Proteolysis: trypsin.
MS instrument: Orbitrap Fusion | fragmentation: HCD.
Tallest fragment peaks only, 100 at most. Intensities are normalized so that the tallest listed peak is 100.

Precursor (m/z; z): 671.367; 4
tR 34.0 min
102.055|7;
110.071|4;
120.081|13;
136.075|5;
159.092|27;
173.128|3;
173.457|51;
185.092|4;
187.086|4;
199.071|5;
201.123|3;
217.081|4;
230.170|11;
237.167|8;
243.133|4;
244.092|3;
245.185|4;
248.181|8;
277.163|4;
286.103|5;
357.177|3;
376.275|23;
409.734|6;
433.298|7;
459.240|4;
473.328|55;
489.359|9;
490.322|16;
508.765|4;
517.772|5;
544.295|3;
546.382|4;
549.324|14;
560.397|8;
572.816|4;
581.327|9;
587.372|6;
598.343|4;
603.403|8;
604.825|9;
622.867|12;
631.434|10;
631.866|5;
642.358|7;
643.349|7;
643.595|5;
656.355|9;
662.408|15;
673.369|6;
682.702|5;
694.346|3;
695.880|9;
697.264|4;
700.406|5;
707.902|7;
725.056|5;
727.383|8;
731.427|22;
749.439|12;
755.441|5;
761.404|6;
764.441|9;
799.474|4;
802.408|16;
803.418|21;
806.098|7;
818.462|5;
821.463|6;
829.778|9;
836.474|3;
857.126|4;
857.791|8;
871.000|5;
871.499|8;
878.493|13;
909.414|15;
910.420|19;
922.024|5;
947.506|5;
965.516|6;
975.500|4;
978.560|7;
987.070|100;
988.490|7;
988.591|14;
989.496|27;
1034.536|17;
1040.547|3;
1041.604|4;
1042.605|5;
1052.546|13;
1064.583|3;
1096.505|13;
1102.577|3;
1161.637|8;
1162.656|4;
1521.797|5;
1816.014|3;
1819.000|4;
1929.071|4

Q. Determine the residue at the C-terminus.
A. Lysine (K)

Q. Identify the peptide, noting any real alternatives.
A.
  (tmt)-FTALSSESIENLPSVFGSNPK(tmt)	0.99

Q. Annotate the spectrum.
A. 376.275 y1; 473.328 y2; 237.167 y2(2+); 587.372 y3; 731.427 y5; 878.493 y6; 1064.583 y8; 1161.637 y9; 581.327 y9(2+); 549.324 b3; 662.408 b4; 749.439 b5; 836.474 b6; 965.516 b7; 1052.546 b8; 1521.797 b12; 572.816 y9-NH3(2+); 818.462 b6-H2O; 947.506 b7-H2O; 1034.536 b8-H2O; 357.177 int. IEN; 102.055 E immonium; 120.081 F immonium; 230.170 cleaved tag

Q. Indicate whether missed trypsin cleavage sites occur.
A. No, none.